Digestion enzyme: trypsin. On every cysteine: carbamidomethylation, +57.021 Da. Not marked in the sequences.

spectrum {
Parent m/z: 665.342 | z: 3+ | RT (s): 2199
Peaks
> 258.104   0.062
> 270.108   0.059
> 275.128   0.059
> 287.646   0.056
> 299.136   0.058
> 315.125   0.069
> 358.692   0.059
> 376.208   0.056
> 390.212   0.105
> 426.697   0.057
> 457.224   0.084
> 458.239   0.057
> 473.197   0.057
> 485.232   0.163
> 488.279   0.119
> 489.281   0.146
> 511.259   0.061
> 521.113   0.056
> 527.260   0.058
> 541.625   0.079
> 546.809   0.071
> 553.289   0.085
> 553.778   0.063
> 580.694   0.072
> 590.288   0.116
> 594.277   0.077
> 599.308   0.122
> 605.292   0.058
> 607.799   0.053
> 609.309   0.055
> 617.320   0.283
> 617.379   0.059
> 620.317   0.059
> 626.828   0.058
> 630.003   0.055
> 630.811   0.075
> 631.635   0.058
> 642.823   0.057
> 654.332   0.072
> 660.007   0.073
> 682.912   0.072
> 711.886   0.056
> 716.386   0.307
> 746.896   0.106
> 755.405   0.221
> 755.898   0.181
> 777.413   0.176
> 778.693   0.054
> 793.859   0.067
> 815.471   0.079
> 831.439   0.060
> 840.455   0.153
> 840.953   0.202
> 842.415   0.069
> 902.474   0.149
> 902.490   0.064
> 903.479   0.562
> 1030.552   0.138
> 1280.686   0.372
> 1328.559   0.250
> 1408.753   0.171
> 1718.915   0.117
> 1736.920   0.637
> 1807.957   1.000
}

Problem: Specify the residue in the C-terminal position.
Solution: It is lysine (K).

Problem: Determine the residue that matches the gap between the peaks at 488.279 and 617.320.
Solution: The gap equals 129.041 and corresponds to glutamate (E), which has a residue mass of 129.043.

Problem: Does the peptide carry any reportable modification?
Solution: No, there is none to report.

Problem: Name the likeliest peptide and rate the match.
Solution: GEAGGITQHIGASVVEVGGQK (0.99)

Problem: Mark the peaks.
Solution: 258.104 is b3, 315.125 is b4, 358.692 is y7 2+, 485.232 is b6, 488.279 is y5, 511.259 is b11 2+, 590.288 is b13 2+, 599.308 is y6-H2O, 617.320 is y6, 630.811 is b14-H2O 2+, 716.386 is y7, 746.896 is y15-NH3 2+, 755.405 is y15 2+, 815.471 is y8, 831.439 is y17-H2O 2+, 840.455 is y17 2+, 840.953 is y17 2+ isotope, 902.490 is y9, 1030.552 is y11, 1280.686 is y13, 1408.753 is y14, 1718.915 is y18-H2O, 1736.920 is y18, 1807.957 is y19